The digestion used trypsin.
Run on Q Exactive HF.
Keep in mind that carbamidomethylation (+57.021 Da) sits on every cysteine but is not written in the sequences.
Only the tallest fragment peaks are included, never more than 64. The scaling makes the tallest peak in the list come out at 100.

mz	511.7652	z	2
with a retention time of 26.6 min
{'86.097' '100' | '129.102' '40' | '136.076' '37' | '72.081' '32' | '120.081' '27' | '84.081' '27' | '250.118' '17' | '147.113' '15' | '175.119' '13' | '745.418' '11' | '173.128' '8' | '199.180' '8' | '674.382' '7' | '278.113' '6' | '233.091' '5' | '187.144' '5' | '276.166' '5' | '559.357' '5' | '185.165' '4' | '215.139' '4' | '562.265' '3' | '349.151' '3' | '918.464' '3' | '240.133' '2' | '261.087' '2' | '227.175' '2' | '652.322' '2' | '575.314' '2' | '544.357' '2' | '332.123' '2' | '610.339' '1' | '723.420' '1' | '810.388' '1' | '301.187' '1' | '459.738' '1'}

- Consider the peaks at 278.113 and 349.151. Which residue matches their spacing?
  Subtraction gives 71.038, which matches the residue mass of alanine (A) (71.037).

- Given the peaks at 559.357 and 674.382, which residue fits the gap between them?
  A residue mass of 115.027, that of asparagine (N) with deamidation, matches the observed gap of 115.025.

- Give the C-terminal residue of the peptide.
  Arginine (R).

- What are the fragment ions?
  y1 +R (175.119); y5 (559.357); y6 +N(+0.98) (674.382); y7 +A (745.418); b2 +NY (278.113); b3 +A (349.151); b2-NH3 (261.087); b3-NH3 (332.123); a2 (250.118); internal TI-CO (187.144); internal IL-CO (199.180); internal TI (215.139); internal IL (227.175); L/I immonium (86.097); Y immonium (136.076)

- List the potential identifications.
  NYAN(+0.98)GTILR
Conf.: 0.98
Other contenders: nothing close

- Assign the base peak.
  m/z 86.097 corresponds to L/I immonium, i.e. the immonium ion of leucine or isoleucine.

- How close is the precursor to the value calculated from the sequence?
  Calculated m/z 511.7669 implies an error of -3.3 ppm.

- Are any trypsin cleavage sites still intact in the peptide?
  It has none.